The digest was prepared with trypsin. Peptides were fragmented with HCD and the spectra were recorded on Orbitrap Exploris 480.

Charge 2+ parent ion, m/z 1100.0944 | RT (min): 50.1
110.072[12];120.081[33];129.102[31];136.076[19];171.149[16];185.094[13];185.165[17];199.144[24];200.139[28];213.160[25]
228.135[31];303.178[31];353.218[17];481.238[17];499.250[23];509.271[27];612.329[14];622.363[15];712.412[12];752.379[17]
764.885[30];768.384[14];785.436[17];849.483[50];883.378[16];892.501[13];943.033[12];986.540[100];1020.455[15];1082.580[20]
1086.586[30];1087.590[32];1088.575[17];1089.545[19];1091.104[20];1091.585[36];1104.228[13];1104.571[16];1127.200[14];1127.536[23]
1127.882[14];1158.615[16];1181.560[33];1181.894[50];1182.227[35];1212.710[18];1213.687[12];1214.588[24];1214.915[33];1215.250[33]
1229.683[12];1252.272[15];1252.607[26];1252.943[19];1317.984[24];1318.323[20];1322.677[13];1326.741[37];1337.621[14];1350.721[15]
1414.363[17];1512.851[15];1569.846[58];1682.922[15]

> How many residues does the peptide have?
21 residues.

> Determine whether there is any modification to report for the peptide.
Nope.

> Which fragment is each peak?
* 509.271 = y5
* 622.363 = y6 +L
* 849.483 = y9 +GGL
* 986.540 = y10 +H
* 1212.710 = y12 +LI
* 1326.741 = y13 +N
* 1512.851 = y14 +W
* 1569.846 = y15 +G
* 785.436 = y15++
* 1682.922 = y16 +L
* 892.501 = y17++ +T
* 943.033 = y18++ +T
* 228.135 = b2 +NL
* 1350.721 = b12
* 129.102 = y1-H2O
* 499.250 = b5-H2O
* 612.329 = b6-H2O
* 1082.580 = b10-H2O
* 200.139 = a2
* 1091.104 = parent-H2O++
* 1091.585 = parent-NH3++
* 110.072 = immonium H
* 120.081 = immonium F

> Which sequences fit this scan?
#1 NLSTTLGWNLIHGGLLGSFAK, probability 0.90

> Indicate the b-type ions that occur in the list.
b2 and b12.

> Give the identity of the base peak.
m/z 986.540: y10, the last 10 residues (HGGLLGSFAK), charge 1+.

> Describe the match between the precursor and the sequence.
Theoretical m/z = 1100.0997, thus error = -4.8 ppm.